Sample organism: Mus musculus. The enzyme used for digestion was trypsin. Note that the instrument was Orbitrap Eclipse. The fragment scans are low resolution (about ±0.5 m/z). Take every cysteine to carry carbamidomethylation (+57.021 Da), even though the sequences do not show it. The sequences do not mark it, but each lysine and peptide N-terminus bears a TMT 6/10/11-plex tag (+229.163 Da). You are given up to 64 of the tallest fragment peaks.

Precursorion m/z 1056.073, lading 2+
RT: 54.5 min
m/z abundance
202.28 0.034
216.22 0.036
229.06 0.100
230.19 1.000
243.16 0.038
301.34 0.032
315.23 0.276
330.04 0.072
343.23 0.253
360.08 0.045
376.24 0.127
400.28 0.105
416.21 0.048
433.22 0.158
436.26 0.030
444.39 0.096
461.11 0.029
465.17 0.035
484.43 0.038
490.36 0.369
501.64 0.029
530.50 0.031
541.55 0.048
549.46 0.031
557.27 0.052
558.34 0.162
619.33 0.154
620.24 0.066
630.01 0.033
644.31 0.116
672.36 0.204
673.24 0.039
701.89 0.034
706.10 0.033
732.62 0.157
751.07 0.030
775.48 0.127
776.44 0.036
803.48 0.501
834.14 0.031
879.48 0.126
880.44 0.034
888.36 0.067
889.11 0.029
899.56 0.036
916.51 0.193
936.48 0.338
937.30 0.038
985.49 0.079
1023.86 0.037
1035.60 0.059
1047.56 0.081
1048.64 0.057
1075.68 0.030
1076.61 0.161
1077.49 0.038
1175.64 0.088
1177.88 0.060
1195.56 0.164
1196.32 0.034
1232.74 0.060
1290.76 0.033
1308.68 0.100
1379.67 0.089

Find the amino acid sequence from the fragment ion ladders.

Precursor at m/z 1056.073 and 2+, hence neutral mass 2110.131 Da.

Start at 19.018 (water plus a proton) and follow the y series from the C-terminus:
y1 376.24: +357.22 = K(+229.16)
y2 433.22: +56.98 = G
y3 490.36: +57.14 = G
y4 619.33: +128.97 = E
y5 732.62: +113.29 = L/I
y6 879.48: +146.86 = F
y7 936.48: +57.00 = G
y8 1035.60: +99.12 = V
y9 1195.56: +159.96 = C(+57.02)
y10 1308.68: +113.12 = L/I
Last y ion to MH+: 802.46 = a stretch of undetermined residues

b ladder, starting at 1.007 for a proton, read from the N-terminus:
b1 343.23: +342.22 = L/I with the terminal +229.16
b2 444.39: +101.16 = T
b3 558.34: +113.95 = N
b4 672.36: +114.02 = N
b5 803.48: +131.12 = M
b6 916.51: +113.03 = L/I
b7 1076.61: +160.10 = C(+57.02)
b8 1175.64: +99.03 = V
b9 1232.74: +57.10 = G
b10 1379.67: +146.93 = F

The matched peptide reads ITNNMICVGFLEGGK and has a calculated mass of 2110.132 Da. These steps cannot tell L from I.

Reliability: high, 99%
Fragment assignments:
  376.24 y1 +K
  433.22 y2 +G
  490.36 y3 +G
  619.33 y4 +E
  732.62 y5 +L
  879.48 y6 +F
  936.48 y7 +G
  1035.60 y8 +V
  1195.56 y9 +C
  1308.68 y10 +I
  343.23 b1 +I
  444.39 b2 +T
  558.34 b3 +N
  672.36 b4 +N
  803.48 b5 +M
  916.51 b6 +I
  1076.61 b7 +C
  1175.64 b8 +V
  1232.74 b9 +G
  1379.67 b10 +F
  1290.76 y10-18
  899.56 b6-17
  315.23 a1
  644.31 a4
  775.48 a5
  620.24 y4 M+1
  673.24 b4 M+1
  880.44 y6 M+1
  937.30 y7 M+1
  1077.49 b7 M+1